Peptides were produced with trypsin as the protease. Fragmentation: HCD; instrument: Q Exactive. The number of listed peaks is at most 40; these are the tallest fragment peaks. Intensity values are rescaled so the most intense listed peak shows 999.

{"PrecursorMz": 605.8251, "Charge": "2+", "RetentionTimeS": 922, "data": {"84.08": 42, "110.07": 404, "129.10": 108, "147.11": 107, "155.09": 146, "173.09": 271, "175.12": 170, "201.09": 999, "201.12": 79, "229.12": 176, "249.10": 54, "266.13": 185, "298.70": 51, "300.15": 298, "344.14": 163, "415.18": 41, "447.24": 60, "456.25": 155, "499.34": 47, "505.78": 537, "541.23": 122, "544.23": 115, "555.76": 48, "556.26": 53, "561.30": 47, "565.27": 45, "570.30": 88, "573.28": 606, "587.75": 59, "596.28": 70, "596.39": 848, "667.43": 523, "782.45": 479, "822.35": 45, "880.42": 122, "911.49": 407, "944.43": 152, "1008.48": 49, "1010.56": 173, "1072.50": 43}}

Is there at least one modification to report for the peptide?
The answer is no.

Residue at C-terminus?
R (arginine).

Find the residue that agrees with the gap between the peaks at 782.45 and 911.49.
With a residue mass of 129.04, glutamate (E) matches the gap of 129.04.

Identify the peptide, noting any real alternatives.
AEVEDAPPVKR (0.99)

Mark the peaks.
201.09  b2
596.39  y5
505.78  y9^2
667.43  y6
782.45  y7
911.49  y8
300.15  b3
173.09  a2
229.12  int(EV)
1010.56  y9
175.12  y1
344.14  int(VED)
456.25  y8^2
544.23  b5
570.30  y10^2
201.12  int(EV-28)
447.24  y8-18^2
298.70  y5^2
561.30  y10-18^2
84.08  imm. K-17
415.18  int(VEDA)